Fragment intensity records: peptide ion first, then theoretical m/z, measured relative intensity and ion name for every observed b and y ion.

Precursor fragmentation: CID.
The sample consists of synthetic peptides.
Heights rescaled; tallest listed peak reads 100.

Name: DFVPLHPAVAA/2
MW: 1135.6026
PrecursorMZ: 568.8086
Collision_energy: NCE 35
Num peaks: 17
263.103 30 b2
339.700 1 y7^2
355.187 3 b6^2
362.171 33 b3
388.227 4 y8^2
428.250 3 y5
437.761 10 y9^2
439.232 1 b8^2
488.766 2 b9^2
511.295 3 y10^2
524.285 14 b10^2
678.393 1 y7
709.367 3 b6
775.446 100 y8
874.515 9 y9
877.457 1 b8
976.525 9 b9

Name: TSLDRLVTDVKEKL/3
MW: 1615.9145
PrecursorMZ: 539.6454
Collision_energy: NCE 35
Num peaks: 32
189.087 5 b2
259.171 2 y4^2
260.197 4 y2
308.705 32 y5^2
343.695 4 b6^2
366.219 4 y6^2
389.239 5 y3
393.229 14 b7^2
417.198 19 b4
443.753 3 b8^2
466.277 11 y8^2
501.267 12 b9^2
517.334 25 y4
522.819 15 y9^2
550.801 1 b10^2
573.299 4 b5
600.869 13 y10^2
614.848 3 b11^2
616.403 12 y5
658.383 27 y11^2
679.370 14 b12^2
686.383 22 b6
714.925 100 y12^2
731.430 19 y6
743.417 38 b13^2
758.441 28 y13^2
785.452 15 b7
832.477 26 y7
886.499 2 b8
931.546 6 y8
1001.526 18 b9
1100.595 2 b10

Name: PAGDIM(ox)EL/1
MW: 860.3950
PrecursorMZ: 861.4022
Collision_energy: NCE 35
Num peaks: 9
261.145 4 y2
341.146 55 b4
408.180 36 y3
454.230 63 b5
521.264 19 y4
601.265 38 b6
693.312 13 y6
730.308 100 b7
764.349 10 y7

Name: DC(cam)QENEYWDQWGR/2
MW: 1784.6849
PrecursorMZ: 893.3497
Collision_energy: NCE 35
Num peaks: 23
276.065 3 b2
404.123 7 b3
418.220 37 y3
533.166 21 b4
546.278 32 y4
647.209 13 b5
661.305 100 y5
691.792 2 y10^2
755.821 18 y11^2
776.252 50 b6
835.836 9 y12^2
847.385 90 y6
939.315 38 b7
1010.448 97 y7
1125.394 43 b8
1139.490 35 y8
1240.421 19 b9
1253.533 50 y9
1368.480 29 b10
1382.576 21 y10
1510.635 6 y11
1554.559 40 b11
1611.580 11 b12

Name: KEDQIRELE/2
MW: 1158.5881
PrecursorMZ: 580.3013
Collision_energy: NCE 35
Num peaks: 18
258.145 5 b2
261.145 5 y2
373.172 29 b3
385.711 5 b6^2
394.219 2 y6^2
450.233 21 b7^2
451.733 7 y7^2
501.230 10 b4
506.775 100 b8^2
516.254 17 y8^2
546.288 21 y4
614.314 7 b5
659.372 12 y5
770.416 10 b6
787.431 48 y6
899.458 5 b7
902.458 36 y7
1031.500 43 y8

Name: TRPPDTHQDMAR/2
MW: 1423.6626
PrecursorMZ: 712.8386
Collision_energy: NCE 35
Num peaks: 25
258.156 20 b2
377.197 63 y3
379.174 1 y6^2
403.201 1 b7^2
467.230 2 b8^2
492.223 5 y4
524.744 11 b9^2
535.738 4 y9^2
567.289 94 b5
584.264 63 y10^2
590.264 5 b10^2
620.282 5 y5
625.783 8 b11^2
662.315 3 y11^2
668.336 8 b6
757.341 6 y6
805.395 5 b7
858.389 100 y7
933.454 6 b8
973.416 9 y8
1048.481 95 b9
1070.468 4 y9
1167.521 97 y10
1179.521 3 b10
1250.558 17 b11